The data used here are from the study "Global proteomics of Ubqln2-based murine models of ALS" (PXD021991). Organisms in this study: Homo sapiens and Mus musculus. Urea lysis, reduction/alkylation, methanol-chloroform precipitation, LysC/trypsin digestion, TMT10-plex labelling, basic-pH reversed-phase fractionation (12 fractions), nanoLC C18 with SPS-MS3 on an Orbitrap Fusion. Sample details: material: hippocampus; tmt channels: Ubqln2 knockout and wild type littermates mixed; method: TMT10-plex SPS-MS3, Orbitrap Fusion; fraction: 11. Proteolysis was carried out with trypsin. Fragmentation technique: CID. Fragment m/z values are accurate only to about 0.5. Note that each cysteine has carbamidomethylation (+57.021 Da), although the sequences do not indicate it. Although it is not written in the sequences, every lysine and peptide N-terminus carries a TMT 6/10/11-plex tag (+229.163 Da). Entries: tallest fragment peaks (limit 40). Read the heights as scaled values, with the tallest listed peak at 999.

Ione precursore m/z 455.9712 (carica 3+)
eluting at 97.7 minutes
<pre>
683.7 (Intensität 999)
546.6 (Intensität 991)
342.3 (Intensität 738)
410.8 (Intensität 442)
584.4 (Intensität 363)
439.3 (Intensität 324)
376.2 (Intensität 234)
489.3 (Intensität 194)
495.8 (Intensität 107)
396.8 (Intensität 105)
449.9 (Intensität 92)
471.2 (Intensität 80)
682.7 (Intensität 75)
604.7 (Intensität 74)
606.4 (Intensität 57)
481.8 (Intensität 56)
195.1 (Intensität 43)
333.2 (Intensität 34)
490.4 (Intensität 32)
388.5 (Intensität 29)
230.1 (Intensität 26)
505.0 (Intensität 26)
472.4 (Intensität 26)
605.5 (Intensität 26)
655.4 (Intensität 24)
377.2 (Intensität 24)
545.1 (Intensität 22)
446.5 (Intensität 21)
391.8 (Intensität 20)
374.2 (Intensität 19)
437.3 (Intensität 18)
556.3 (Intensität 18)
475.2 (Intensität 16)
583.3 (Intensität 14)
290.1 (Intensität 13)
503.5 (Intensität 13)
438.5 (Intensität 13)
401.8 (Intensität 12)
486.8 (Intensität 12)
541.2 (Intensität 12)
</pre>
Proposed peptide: IQLVHGLK, secure, 99%
Modifications: only the fixed ones
Monoisotopic mass: 1364.8910 Da
Cleavages seen: 5 of 7
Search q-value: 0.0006
Residues whose order the peaks leave open: I1-Q2, V4-H5
Fragment matches:
| m/z | ion |
|---|---|
| 342.3 | y4(2+) or b4(2+) |
| 376.2 | y1 |
| 377.2 | y1+i |
| 391.8 | y5(2+) |
| 410.8 | b5(2+) |
| 439.3 | b6(2+) |
| 449.9 | precursor-H2O(3+) |
| 471.2 | b2 |
| 489.3 | y2 |
| 490.4 | y2+i |
| 495.8 | b7(2+) |
| 546.6 | y3 |
| 584.4 | b3 |
| 683.7 | b4 or y4 |